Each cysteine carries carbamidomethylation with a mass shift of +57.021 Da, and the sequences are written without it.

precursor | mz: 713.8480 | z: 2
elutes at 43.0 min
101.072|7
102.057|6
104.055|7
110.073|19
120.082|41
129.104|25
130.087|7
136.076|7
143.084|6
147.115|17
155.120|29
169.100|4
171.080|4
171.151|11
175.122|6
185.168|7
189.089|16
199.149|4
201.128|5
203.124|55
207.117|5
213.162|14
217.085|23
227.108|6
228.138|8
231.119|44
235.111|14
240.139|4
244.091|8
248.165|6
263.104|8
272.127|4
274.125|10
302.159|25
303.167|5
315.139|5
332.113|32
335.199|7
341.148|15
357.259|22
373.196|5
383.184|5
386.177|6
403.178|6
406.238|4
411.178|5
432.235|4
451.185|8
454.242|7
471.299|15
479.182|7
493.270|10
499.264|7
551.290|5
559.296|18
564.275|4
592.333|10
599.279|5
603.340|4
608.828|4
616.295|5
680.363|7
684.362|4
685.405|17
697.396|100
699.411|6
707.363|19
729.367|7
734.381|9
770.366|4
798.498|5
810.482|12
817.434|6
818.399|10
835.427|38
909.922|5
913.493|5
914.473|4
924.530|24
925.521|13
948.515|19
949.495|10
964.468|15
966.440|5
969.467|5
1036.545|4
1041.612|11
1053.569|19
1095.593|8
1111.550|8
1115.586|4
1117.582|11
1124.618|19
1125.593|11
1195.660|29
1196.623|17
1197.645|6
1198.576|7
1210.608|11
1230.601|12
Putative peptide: SEDFLQDVSASTK
Match confidence: 0.99
Modified residues: none; Chemical formula: C60H95N15O25; Mass error: +13.4 ppm; Backbone bonds with an ion: 11 of 12; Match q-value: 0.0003; Source protein: Poly [ADP-ribose] polymerase 1 (PARP1, P09874); Termini: one end was not made by the enzyme
Marked peaks:
* 147.12 = y1
* 248.17 = y2
* 335.20 = y3
* 406.24 = y4
* 493.27 = y5
* 592.33 = y6
* 707.36 = y7
* 835.43 = y8
* 948.52 = y9
* 1095.59 = y10
* 1210.61 = y11
* 217.09 = b2
* 332.11 = b3
* 479.18 = b4
* 129.10 = y1-18
* 130.09 = y1-17
* 818.40 = y8-17
* 189.09 = a2
* 451.19 = a4
* 101.07 = imm Q
* 102.06 = imm E
* 120.08 = imm F

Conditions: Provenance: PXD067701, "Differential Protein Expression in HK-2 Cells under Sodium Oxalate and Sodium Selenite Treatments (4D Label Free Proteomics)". Sample: Homo sapiens. Recorded for this sample: strain: HK-2; material: cells; treatment: sodium oxalate. Digested with trypsin. Peptides were fragmented with HCD and the spectra were recorded on Q Exactive.